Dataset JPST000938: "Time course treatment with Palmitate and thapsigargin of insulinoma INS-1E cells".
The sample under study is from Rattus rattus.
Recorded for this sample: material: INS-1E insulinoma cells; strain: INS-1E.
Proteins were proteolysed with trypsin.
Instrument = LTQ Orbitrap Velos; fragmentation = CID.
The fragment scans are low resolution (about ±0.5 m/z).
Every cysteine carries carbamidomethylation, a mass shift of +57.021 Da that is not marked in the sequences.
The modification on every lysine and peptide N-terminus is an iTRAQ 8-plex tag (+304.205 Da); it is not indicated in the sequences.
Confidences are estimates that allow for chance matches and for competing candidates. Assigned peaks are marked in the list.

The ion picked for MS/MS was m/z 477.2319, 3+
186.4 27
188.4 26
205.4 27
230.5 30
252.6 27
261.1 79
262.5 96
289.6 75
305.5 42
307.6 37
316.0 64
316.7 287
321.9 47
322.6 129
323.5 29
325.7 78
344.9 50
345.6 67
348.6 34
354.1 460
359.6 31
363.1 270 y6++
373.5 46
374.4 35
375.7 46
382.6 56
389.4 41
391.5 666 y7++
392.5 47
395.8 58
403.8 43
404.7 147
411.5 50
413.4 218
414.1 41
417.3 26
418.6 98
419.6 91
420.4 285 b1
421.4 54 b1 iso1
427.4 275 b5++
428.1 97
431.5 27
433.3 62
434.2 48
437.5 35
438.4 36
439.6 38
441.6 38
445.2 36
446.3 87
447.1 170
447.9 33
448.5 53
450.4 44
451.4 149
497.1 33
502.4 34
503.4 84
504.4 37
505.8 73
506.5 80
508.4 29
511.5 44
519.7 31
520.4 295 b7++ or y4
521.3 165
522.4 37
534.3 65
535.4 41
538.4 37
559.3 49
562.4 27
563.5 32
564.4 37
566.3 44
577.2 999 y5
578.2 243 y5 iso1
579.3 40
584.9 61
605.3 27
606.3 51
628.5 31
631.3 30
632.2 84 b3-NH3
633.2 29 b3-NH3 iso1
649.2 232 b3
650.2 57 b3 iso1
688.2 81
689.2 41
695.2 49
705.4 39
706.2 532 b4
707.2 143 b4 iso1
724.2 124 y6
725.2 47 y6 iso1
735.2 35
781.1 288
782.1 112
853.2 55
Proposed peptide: DTQGFGEESR [almost certain, 99%]
Formula: C52[13C]7H92N17[15N]O23
Calculated mass: 1428.6788 Da
Matched intensity: 43%
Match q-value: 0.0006
Source protein: Small integral membrane protein 7 (Smim7, B0BN70)
Order not fixed by the main ion series: T2-Q3, G6-R10